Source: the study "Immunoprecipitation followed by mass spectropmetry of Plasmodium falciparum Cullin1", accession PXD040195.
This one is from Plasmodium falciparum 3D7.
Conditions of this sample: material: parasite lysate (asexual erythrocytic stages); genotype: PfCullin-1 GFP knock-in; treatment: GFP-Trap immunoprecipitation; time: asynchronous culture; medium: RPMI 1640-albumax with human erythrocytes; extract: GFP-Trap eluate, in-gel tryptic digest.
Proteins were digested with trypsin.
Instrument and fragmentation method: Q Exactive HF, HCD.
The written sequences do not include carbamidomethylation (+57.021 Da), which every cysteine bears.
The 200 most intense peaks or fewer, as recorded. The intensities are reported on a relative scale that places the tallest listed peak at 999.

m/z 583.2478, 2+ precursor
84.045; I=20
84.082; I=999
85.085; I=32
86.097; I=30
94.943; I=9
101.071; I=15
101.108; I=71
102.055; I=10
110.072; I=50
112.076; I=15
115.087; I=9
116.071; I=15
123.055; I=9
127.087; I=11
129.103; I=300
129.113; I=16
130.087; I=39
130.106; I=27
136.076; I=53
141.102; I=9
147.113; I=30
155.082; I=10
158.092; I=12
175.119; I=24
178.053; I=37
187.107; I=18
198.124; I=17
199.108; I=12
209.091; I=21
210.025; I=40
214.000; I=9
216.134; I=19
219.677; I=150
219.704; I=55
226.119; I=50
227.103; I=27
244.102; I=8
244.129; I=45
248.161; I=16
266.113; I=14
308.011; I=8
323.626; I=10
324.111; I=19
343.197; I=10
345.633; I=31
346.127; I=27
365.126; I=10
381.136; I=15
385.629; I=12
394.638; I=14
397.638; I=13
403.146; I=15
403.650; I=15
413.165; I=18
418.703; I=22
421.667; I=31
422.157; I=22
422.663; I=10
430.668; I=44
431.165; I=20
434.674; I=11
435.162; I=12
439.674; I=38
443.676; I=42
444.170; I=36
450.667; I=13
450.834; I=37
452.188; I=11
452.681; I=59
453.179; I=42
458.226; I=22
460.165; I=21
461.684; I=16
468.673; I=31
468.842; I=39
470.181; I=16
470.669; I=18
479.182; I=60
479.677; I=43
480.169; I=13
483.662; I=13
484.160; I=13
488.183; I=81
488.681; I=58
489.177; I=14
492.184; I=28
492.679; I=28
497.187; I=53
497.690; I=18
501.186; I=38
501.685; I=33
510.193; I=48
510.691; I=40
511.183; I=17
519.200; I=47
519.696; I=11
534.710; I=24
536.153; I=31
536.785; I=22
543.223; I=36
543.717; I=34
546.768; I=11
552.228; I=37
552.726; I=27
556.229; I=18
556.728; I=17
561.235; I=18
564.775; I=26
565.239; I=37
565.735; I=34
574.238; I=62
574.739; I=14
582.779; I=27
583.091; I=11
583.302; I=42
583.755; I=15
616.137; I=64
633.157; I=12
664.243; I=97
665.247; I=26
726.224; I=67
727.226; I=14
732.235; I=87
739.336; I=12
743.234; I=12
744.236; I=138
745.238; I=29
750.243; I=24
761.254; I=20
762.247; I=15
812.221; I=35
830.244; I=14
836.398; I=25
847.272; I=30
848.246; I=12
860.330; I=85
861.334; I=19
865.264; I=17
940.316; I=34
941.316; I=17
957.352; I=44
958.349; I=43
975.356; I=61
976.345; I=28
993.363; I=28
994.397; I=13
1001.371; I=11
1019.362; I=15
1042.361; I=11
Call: not identified
Observed mass: 1164.481 Da